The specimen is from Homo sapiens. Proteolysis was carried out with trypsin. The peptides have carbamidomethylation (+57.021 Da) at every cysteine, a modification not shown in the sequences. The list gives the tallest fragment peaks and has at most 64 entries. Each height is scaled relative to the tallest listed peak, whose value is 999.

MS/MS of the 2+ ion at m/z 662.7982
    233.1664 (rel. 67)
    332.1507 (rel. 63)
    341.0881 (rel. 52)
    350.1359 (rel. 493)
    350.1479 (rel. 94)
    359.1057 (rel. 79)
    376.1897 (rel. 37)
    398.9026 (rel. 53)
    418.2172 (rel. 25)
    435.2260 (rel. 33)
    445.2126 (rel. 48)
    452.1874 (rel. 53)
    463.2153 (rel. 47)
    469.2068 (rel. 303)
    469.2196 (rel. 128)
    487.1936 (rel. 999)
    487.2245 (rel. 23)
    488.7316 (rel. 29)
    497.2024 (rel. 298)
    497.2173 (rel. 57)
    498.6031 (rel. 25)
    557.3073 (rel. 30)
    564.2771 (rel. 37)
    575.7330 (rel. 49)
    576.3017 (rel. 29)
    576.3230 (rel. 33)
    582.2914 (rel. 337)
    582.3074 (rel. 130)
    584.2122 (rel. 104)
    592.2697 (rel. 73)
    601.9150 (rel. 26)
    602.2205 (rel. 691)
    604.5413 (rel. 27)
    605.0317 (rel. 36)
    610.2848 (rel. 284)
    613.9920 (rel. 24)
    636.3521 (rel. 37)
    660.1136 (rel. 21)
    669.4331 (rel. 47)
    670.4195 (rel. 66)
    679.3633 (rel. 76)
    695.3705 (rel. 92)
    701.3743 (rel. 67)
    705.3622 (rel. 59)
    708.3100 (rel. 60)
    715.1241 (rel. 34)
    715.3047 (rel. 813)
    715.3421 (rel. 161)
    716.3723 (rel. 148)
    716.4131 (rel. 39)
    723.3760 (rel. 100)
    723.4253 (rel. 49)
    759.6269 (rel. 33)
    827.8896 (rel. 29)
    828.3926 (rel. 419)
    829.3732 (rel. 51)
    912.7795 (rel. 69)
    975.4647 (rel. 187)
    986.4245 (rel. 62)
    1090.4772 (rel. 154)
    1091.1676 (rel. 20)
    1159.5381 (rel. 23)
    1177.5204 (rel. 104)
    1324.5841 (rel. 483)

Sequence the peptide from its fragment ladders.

Precursor neutral mass is 1323.582 Da (m/z 662.7982, charge state 2+).

y ladder, read from the C-terminal end, beginning with water plus a proton (19.018):
y(n) 487.1936: +468.1758 = an unassigned stretch
y(n) 602.2205: +115.0269 = D
y(n) 715.3047: +113.0842 = L/I
y(n) 828.3926: +113.0879 = L/I
y(n) 975.4647: +147.0721 = F
y(n) 1090.4772: +115.0125 = D
y(n) 1177.5204: +87.0432 = S
Intact peptide (MH+) less the final y ion: 147.07 = F

The b ladder begins at 1.007 (a proton) and is read from the N-terminus:
b(n) 350.1359: +349.1286 = perhaps W + Y (order unknown)
b(n) 497.2024: +147.0665 = F
b(n) 610.2848: +113.0824 = L/I
b(n) 723.3760: +113.0912 = L/I

That gives FSDFLLD{468.1758}; these steps do not settle the rest. Read L as L or I.

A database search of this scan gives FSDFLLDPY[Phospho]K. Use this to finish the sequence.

PY[Phospho]K weighs 468.177, for the gap of 468.1758.
Peptide mass: 1323.579 Da (calculated).

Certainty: 99%
Fragment matches:
- 487.19: y3
- 602.22: y4
- 715.30: y5
- 828.39: y6
- 975.46: y7
- 1090.48: y8
- 1177.52: y9
- 350.14: b3
- 497.20: b4
- 610.28: b5
- 723.38: b6
- 584.21: y4-H2O
- 592.27: b5-H2O
- 705.36: b6-H2O
- 469.21: a4
- 582.29: a5
- 695.37: a6
- 1324.58: precursor
- 341.09: internal-PY[Phospho]
- 463.22: internal-SDFL